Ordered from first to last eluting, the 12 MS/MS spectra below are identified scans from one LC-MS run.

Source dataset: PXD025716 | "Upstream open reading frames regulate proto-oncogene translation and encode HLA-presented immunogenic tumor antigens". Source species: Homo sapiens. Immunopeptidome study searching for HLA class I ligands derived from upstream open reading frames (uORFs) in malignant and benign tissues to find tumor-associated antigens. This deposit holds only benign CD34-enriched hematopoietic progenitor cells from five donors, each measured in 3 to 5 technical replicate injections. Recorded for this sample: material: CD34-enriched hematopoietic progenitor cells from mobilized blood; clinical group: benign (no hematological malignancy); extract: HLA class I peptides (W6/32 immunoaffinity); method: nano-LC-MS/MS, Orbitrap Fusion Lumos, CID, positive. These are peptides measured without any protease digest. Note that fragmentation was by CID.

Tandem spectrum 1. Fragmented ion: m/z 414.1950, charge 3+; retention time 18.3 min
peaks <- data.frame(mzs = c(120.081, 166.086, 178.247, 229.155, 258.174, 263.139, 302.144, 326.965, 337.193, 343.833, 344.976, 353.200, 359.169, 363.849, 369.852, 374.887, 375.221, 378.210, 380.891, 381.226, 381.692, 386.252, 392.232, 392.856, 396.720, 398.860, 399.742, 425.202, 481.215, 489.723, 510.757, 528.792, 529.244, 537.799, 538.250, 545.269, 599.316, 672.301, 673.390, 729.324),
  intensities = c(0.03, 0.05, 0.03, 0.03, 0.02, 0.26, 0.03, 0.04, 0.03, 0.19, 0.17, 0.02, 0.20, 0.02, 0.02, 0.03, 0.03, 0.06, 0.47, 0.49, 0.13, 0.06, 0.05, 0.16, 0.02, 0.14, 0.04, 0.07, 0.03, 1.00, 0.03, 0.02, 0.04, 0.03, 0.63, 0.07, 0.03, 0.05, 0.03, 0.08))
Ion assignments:
mz,ion
120.081,imm. F
166.086,y1
263.139,y2
425.202,b8^2
489.723,b9^2
529.244,b10-H2O^2
538.250,b10^2
Proposed peptide: SPGRHEGQEPF
Est. probability: 0.90
Modifications: none
Backbone bonds with an ion: 3 of 10
Neutral mass: 1239.563 Da

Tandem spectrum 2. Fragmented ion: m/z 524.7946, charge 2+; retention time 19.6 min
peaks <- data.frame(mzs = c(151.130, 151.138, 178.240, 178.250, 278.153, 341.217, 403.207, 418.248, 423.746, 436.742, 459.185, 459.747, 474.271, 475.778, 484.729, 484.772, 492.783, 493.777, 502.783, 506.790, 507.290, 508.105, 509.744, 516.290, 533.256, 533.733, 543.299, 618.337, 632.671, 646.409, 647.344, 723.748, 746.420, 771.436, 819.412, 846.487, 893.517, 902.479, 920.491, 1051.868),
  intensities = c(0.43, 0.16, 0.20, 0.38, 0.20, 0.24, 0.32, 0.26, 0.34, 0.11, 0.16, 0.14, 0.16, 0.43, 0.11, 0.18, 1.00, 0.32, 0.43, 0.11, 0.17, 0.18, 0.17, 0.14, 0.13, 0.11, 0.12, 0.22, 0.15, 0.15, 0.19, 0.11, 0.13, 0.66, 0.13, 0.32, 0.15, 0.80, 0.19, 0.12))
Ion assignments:
mz,ion
278.153,y2
423.746,y7^2
474.271,y8^2
646.409,y5
771.436,b7
846.487,y7
902.479,b8
Proposed peptide: TTAERVLMK
Est. probability: 0.99
Modifications: none
Backbone bonds with an ion: 5 of 8
Neutral mass: 1047.575 Da

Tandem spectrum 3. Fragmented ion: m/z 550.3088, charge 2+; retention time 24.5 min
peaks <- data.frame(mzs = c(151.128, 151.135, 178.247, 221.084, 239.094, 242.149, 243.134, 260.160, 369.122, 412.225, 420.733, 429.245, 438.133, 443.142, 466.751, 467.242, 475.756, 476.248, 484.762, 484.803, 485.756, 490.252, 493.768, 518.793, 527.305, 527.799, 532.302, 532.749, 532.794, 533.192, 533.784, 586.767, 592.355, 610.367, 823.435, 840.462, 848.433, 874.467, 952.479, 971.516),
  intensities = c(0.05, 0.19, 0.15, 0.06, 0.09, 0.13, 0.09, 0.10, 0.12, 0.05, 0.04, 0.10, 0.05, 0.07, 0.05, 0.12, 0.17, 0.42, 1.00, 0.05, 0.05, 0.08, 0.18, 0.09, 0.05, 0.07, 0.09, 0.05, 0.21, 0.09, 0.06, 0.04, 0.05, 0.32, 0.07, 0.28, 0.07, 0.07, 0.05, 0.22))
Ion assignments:
mz,ion
242.149,y2-H2O
243.134,y2-NH3
260.160,y2
420.733,b7^2
475.756,b8-H2O^2
476.248,b8-NH3^2
484.762,b8^2
490.252,y4
592.355,b5-H2O
610.367,b5
823.435,b7-NH3
840.462,b7
874.467,y7
971.516,y8
Proposed peptide: KPRLDTEQL
Est. probability: 0.99
Modifications: none
Backbone bonds with an ion: 5 of 8
Neutral mass: 1098.603 Da

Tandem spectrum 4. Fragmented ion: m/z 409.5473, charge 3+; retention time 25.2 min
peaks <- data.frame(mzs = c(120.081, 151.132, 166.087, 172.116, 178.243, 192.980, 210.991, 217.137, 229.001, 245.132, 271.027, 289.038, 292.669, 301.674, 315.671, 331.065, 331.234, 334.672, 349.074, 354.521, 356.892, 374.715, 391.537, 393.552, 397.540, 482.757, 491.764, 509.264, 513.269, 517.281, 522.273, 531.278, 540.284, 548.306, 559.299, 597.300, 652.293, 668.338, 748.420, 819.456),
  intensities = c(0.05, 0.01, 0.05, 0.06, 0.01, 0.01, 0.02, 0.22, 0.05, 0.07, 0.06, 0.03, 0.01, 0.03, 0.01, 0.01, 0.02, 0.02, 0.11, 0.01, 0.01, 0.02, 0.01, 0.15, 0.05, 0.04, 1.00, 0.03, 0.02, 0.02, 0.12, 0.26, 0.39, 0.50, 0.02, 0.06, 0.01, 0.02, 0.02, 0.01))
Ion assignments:
mz,ion
120.081,imm. F
166.087,y1
217.137,a2
245.132,b2
315.671,b6^2
334.672,y6^2
482.757,y9-H2O^2
522.273,b10-H2O^2
531.278,b10^2
540.284,y10^2
559.299,b5
597.300,y5
668.338,y6
Proposed peptide: FPRGTASRSTF
Est. probability: 0.99
Modifications: none
Backbone bonds with an ion: 5 of 10
Neutral mass: 1225.620 Da

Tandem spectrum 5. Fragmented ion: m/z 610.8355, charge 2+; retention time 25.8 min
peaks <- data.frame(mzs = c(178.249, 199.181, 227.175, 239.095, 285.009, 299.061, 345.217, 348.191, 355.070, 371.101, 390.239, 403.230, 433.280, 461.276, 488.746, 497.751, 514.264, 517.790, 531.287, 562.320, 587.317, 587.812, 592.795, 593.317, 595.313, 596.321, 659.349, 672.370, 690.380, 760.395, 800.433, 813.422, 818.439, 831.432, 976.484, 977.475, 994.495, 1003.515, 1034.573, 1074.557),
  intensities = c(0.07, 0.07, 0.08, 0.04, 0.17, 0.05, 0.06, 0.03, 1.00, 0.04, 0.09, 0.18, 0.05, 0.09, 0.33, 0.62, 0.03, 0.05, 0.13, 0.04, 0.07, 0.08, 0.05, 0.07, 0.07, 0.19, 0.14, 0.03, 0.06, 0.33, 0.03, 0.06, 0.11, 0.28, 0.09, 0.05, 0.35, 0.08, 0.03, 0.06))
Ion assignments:
mz,ion
199.181,a2
227.175,b2
348.191,int(LYA)
390.239,b3
403.230,y4
433.280,a4
461.276,b4
488.746,y9-H2O^2
497.751,y9^2
514.264,y5-NH3
531.287,y5
562.320,b5
659.349,y6
672.370,b6-H2O
690.380,b6
760.395,y7
800.433,b7-H2O
813.422,y8-H2O
818.439,b7
831.432,y8
976.484,y9-H2O
977.475,y9-NH3
994.495,y9
1003.515,b9
1074.557,b10
Proposed peptide: LLYATQQGQAK
Est. probability: 0.99
Modifications: none
Backbone bonds with an ion: 8 of 10
Neutral mass: 1219.656 Da

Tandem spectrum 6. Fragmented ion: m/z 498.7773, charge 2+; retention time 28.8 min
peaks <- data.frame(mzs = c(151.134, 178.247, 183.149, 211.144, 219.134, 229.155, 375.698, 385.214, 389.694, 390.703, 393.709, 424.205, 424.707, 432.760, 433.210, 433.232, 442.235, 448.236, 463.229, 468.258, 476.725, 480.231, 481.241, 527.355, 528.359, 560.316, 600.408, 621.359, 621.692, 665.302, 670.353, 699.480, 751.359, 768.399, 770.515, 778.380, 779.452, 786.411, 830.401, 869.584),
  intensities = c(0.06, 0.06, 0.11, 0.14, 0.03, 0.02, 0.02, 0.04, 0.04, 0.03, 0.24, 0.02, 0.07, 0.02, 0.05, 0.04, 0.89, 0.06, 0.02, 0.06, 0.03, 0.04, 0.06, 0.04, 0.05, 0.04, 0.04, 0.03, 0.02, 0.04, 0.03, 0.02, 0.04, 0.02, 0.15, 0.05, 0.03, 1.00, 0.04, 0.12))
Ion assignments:
mz,ion
183.149,a2
211.144,b2
219.134,y2
393.709,y7^2
433.232,b8^2
442.235,y8^2
560.316,y5
768.399,y7-H2O
786.411,y7
Proposed peptide: LPPENRASL
Est. probability: 0.99
Modifications: none
Backbone bonds with an ion: 5 of 8
Neutral mass: 995.540 Da

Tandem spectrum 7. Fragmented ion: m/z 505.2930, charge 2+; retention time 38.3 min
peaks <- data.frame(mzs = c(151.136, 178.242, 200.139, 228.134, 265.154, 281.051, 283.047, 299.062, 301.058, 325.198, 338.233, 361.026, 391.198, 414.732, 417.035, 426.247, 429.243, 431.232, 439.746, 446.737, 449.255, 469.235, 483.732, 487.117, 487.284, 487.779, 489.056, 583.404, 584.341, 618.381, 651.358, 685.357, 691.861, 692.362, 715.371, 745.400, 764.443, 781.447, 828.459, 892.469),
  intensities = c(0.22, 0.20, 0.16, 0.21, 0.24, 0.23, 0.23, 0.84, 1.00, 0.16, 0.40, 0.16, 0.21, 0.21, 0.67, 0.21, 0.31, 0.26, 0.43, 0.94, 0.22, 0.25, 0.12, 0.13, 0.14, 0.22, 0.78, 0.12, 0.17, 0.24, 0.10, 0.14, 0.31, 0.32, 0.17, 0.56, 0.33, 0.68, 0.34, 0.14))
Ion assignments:
mz,ion
228.134,y2-H2O
426.247,b4
431.232,b8-NH3^2
439.746,b8^2
487.284,y4
584.341,y5
651.358,b6
764.443,b7
Proposed peptide: TPARPQLNL
Est. probability: 0.90
Modifications: none
Backbone bonds with an ion: 5 of 8
Neutral mass: 1008.571 Da

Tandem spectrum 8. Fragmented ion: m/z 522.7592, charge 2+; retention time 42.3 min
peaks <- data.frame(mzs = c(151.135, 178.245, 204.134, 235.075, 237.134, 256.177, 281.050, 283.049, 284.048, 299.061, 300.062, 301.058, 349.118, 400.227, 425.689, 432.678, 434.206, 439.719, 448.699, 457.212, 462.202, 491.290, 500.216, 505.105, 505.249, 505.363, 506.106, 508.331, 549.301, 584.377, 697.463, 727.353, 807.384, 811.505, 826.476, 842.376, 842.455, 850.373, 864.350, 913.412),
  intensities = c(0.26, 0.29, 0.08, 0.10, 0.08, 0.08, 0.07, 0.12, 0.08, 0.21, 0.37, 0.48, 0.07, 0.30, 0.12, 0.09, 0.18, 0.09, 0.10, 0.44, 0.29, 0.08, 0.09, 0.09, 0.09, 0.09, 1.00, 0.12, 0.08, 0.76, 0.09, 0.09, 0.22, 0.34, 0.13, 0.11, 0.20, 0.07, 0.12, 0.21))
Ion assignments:
mz,ion
237.134,b2-NH3
448.699,b8-NH3^2
457.212,b8^2
727.353,b6
842.376,b7
913.412,b8
Proposed peptide: RPDPNFDAL
Est. probability: 0.85
Modifications: none
Backbone bonds with an ion: 3 of 8
Neutral mass: 1043.504 Da
Apparently also in the isolation window: SM[Oxidation]NIPALVGK/2 at m/z 523.29, with y2 204.134, b2 235.075, b3 349.118, b4 462.202, y6 584.377, y7 697.463, y8 811.505

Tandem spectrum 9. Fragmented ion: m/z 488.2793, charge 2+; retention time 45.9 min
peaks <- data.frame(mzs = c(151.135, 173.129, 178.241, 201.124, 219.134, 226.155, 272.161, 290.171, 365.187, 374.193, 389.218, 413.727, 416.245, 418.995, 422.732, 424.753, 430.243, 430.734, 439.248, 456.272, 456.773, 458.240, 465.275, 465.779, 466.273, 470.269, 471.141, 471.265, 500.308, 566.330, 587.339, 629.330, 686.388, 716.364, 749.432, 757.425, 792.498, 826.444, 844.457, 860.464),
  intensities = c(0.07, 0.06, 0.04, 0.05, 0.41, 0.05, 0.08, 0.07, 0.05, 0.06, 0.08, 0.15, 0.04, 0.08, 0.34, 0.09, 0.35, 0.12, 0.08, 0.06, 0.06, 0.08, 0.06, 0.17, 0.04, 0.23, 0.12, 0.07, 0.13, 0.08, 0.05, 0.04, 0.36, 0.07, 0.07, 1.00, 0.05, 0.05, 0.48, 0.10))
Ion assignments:
mz,ion
201.124,y2-H2O
219.134,y2
226.155,b2
272.161,y3-H2O
290.171,y3
389.218,b3
413.727,b8-H2O^2
422.732,b8^2
458.240,b4-H2O
500.308,y5
587.339,y6
629.330,int(PYSPLA)
686.388,b6
757.425,b7
826.444,b8-H2O
844.457,b8
Proposed peptide: KPYSPLASL
Est. probability: 0.99
Modifications: none
Backbone bonds with an ion: 6 of 8
Neutral mass: 974.544 Da

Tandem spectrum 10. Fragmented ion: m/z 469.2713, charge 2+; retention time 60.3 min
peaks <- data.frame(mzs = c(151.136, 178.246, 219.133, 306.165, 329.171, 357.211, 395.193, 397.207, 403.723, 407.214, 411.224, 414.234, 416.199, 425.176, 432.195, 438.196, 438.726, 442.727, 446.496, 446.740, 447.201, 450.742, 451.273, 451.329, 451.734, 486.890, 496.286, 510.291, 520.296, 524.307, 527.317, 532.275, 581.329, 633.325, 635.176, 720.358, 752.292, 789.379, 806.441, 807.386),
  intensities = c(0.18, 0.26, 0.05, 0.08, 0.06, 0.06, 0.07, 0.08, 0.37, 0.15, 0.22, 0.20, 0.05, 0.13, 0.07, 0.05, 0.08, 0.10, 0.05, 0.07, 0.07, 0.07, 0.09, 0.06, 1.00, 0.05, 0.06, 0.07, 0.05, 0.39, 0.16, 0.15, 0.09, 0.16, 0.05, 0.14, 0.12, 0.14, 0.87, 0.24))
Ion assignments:
mz,ion
357.211,y3
397.207,y4-NH3
411.224,b4
414.234,y4
510.291,y5-NH3
524.307,b5
527.317,y5
581.329,b6
806.441,b8
Proposed peptide: LPAELGPQL
Est. probability: 0.95
Modifications: none
Backbone bonds with an ion: 4 of 8
Neutral mass: 936.528 Da

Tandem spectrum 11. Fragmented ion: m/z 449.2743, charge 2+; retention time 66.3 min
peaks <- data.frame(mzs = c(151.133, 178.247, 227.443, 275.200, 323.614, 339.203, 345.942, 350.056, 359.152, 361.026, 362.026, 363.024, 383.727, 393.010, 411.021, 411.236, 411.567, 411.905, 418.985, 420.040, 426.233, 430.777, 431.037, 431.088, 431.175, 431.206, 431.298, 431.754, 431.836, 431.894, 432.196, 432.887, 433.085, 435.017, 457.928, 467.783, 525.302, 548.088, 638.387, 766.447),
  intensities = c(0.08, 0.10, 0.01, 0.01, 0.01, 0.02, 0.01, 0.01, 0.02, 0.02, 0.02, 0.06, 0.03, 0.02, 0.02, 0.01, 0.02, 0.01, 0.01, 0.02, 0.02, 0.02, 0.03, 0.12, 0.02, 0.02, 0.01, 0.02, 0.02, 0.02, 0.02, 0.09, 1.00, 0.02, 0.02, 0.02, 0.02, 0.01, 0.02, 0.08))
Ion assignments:
mz,ion
339.203,b4
426.233,b5
525.302,b6
638.387,b7
766.447,b8
Proposed peptide: APAVSVLQL
Est. probability: 0.85
Modifications: none
Backbone bonds with an ion: 5 of 8
Neutral mass: 896.534 Da

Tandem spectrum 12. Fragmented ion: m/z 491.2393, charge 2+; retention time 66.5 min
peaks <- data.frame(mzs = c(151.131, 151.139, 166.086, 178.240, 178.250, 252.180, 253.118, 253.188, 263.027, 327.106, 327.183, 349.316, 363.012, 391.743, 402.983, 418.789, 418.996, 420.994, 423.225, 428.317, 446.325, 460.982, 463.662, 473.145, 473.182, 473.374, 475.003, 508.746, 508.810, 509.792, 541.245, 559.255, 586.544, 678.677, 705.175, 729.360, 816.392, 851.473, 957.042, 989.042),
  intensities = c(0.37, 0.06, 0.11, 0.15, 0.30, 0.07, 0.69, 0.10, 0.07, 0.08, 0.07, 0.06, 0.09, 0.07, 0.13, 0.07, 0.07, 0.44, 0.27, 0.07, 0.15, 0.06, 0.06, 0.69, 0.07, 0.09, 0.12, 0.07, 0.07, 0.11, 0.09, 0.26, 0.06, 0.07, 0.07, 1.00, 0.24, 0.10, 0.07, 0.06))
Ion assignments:
mz,ion
166.086,y1
253.118,y2
423.225,y4
541.245,b5-H2O
559.255,b5
729.360,b7
816.392,b8
Proposed peptide: NPM[Oxidation]SIGISF
Est. probability: 0.90
Modifications: oxidation on M3
Backbone bonds with an ion: 3 of 8
Neutral mass: 980.464 Da